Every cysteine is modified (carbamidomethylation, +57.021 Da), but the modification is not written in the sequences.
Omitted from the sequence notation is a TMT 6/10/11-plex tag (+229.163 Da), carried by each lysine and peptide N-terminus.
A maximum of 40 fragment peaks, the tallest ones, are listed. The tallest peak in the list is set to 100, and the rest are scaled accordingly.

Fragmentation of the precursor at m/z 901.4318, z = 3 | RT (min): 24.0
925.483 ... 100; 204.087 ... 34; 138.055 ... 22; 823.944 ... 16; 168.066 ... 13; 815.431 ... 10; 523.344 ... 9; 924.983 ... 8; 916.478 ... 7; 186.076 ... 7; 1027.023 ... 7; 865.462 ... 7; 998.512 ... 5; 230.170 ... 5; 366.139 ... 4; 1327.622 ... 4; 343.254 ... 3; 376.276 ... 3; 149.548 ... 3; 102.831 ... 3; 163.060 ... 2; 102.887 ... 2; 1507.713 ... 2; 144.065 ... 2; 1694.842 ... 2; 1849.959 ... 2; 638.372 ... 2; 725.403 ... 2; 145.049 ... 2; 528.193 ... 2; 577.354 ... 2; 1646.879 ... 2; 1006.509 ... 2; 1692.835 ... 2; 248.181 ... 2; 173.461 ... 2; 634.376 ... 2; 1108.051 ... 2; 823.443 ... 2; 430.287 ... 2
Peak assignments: y1 +K = 376.276, y2 +F = 523.344, y3 +D = 638.372, y4 +S = 725.403, b1 +L = 343.254, b2 +S = 430.287, b3 +F = 577.354, b4 +G = 634.376, oxonium HexNAc fragment = 138.055, oxonium HexNAc fragment = 144.065, oxonium HexNAc-2H2O = 168.066, oxonium HexNAc-H2O = 186.076, oxonium HexNAc = 204.087, oxonium HexHexNAc = 366.139, oxonium Hex2HexNAc = 528.193, Y0²⁺ = 823.944, Y1²⁺ = 925.483, Y2²⁺ = 1027.023, Y3²⁺ = 1108.051, Y0 = 1646.879, Y1 = 1849.959, intact tag = 230.170
Candidate peptides:
  LSFGSNSSDFK plus an N-glycan near 1054 Da; its composition is open, taking the precursor as the M+1 isotope peak: 90%
Measured neutral mass: 2701.274 Da

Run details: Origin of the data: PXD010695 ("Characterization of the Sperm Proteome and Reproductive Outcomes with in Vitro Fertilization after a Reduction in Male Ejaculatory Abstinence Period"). The sample was taken from Homo sapiens. Sample conditions: material: sperm from semen; clinical group: normal. Proteins were cut into peptides with trypsin. Measured on Orbitrap Fusion (HCD).